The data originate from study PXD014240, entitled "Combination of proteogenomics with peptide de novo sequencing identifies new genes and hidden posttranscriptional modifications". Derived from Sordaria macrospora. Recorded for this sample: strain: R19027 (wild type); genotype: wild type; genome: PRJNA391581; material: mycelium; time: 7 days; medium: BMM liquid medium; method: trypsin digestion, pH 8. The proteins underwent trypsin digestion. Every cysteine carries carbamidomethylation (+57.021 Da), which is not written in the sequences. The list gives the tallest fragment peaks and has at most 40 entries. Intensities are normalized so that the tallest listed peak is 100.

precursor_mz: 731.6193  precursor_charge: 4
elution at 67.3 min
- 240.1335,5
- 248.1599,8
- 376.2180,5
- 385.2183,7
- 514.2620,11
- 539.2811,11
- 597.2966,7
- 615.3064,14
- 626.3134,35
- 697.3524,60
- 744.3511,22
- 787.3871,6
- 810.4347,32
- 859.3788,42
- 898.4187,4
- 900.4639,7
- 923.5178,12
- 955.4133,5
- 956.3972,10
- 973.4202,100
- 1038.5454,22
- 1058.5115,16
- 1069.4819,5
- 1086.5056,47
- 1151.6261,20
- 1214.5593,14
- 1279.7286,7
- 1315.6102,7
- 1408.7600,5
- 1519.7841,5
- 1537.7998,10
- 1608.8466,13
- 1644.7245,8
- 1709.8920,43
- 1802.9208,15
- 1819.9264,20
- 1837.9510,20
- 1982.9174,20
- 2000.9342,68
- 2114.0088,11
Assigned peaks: {"b8": 973.42, "b17": 2000.93, "y6": 697.35, "b9": 1086.51, "y15": 1709.89, "b7": 859.38, "y5": 626.31, "y7": 810.43, "b6": 744.35, "y9": 1038.55, "y16-H2O": 1819.93, "y16": 1837.95, "b17-H2O": 1982.92, "y10": 1151.63, "a9": 1058.51, "b10": 1214.56, "b5": 615.31, "y14": 1608.85, "y8": 923.52, "b4": 514.26, "b18": 2114.01, "y4": 539.28, "b8-NH3": 956.40, "y13": 1537.80, "b14": 1644.72, "y2": 248.16, "b3": 385.22, "y11": 1279.73, "b11": 1315.61, "b5-H2O": 597.30, "y12": 1408.76, "b9-NH3": 1069.48, "y3": 376.22, "y13-H2O": 1519.78, "b8-H2O": 955.41}
Proposed sequence: RLDETEDNLQTAEEKLDILASYQTK
Confidence: near certain, 99%
Precursor error: +0.8 ppm; Share of listed intensity explained: 95%; Source protein: MEI5 protein (SMACR_08410, A0A8S8ZLR3); Position in protein: 436-460; Organism: Sordaria macrospora; Order not fixed by the main ion series: R1-D3, T24-K25